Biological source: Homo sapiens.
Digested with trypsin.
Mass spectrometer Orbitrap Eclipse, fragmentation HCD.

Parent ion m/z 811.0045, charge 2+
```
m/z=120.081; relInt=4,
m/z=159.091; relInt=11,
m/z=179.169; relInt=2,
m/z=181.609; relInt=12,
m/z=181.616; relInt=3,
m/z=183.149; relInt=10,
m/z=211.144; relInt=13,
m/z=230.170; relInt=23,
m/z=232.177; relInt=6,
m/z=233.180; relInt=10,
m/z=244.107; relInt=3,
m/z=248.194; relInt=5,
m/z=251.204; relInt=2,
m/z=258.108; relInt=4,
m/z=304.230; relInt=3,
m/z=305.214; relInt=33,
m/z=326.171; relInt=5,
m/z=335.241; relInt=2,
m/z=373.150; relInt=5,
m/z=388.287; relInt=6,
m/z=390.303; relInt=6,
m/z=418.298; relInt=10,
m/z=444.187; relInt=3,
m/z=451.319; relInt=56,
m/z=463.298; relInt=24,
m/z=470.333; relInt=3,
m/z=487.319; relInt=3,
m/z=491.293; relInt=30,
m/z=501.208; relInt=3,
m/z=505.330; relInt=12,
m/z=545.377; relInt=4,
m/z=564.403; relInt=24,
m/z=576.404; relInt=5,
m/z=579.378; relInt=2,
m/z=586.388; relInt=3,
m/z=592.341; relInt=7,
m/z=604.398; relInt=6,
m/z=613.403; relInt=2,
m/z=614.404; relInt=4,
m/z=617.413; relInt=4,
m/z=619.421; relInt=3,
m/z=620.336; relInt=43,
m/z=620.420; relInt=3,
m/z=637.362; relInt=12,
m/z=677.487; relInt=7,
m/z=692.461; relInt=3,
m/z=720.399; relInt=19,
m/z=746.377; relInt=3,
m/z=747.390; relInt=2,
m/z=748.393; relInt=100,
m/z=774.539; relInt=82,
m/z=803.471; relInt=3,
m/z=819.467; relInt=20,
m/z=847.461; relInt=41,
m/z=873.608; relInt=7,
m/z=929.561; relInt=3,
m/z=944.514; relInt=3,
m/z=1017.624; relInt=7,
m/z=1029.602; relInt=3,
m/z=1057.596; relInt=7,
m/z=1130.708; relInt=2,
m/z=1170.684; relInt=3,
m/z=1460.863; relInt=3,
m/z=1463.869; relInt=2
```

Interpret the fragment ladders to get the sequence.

Charge 2+ and m/z 811.0045 put the neutral mass of the precursor at 1619.994 Da.

y ions, from the C-terminus, starting at water plus a proton (19.018):
y1 451.319: +432.301 = K(+304.21)
y2 564.403: +113.084 = L/I
y3 677.487: +113.084 = L/I
y4 774.539: +97.052 = P
y5 873.608: +99.069 = V
y7 1130.708: +257.100 = a gap that fits A + W, or C(+57.02) + P, or E + Q (order open)
Delta mass, final y ion to intact peptide (MH+): 490.29 = W with the terminal +304.21

With a proton (1.007) as the starting point, the b ladder from the N-terminus reads:
b1 491.293: +490.286 = W with the terminal +304.21
b2 620.336: +129.043 = E
b3 748.393: +128.057 = Q
b4 847.461: +99.068 = V
b5 944.514: +97.053 = P
b6 1057.596: +113.082 = L/I
b7 1170.684: +113.088 = L/I
From: last b ion; to: whole peptide (MH+ - H2O); difference: 432.31 = K(+304.21)

The matching sequence is [TMTpro]-WEQVPLIK[TMTpro], which has a calculated mass of 1619.990 Da. Caveat: nothing in these steps tells L from I.

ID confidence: near certain
Labelled peaks: 748.39 is b3, 774.54 is y4, 451.32 is y1, 620.34 is b2, 847.46 is b4, 305.21 is cleaved tag, 491.29 is b1, 463.30 is a1, 564.40 is y2, 819.47 is a4, 720.40 is a3, 211.14 is PL internal, 159.09 is immonium W, 183.15 is PL-CO internal, 873.61 is y5, 592.34 is a2, 1057.60 is b6, 677.49 is y3, 258.11 is EQ internal, 1170.68 is b7, 944.51 is b5, 1029.60 is a6, 1130.71 is y7
Another precursor seems to contribute: [TMTpro]-ISVPIDLQK[TMTpro]/2 at m/z 811.01, with 505.33 is b2, 579.38 is y2, 604.40 is b3, 692.46 is y3, 929.56 is b6, 1017.62 is y6